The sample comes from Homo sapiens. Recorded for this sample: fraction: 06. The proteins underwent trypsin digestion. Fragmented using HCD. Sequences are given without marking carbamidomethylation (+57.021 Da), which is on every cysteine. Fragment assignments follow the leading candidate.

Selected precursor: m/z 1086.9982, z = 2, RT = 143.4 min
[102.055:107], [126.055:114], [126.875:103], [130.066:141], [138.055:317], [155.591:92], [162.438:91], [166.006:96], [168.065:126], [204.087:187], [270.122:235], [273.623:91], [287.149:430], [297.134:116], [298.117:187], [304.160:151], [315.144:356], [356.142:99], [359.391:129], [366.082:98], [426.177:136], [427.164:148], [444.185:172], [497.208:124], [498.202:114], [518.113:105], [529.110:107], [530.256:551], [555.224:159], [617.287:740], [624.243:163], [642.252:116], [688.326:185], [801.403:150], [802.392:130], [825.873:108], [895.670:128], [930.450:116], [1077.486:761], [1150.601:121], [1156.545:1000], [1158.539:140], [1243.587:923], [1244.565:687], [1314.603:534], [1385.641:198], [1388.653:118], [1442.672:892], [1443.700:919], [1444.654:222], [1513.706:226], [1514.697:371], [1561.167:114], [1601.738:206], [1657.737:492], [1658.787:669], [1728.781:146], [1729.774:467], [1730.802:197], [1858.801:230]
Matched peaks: 304.160: y2 +ER, 530.256: y4 +PE, 617.287: y5 +S, 688.326: y6 +A, 801.403: y7 +L, 930.450: y8 +E, 1156.545: y10 +PE, 1243.587: y11 +S, 1314.603: y12 +A, 1385.641: y13 +A, 1442.672: y14 +G, 1513.706: y15 +A, 1728.781: y18 +AGS, 315.144: b2 +QW, 444.185: b3 +E, 297.134: b2-H2O, 298.117: b2-NH3, 426.177: b3-H2O, 427.164: b3-NH3, 497.208: b4-H2O, 498.202: b4-NH3, 555.224: b5-NH3, 642.252: b6-NH3, 287.149: a2, 1077.486: parent-H2O++, 356.142: internal-PEE, 102.055: immonium E, 1514.697: y15 M+1, 1729.774: y18 M+1
Matches:
1) QWEAGSAGAASPEELASPEER picked at isotope +1 (highly likely, 90%)
Mods: none; Chemical formula: C91H138N26O36; Theoretical neutral mass: 2170.9767 Da; Cleavages seen: 14 of 20; Species: Homo sapiens; Order not shown by the fragments: Q1-W2, A4-S6, P12-E13, P18-E19, E20-R21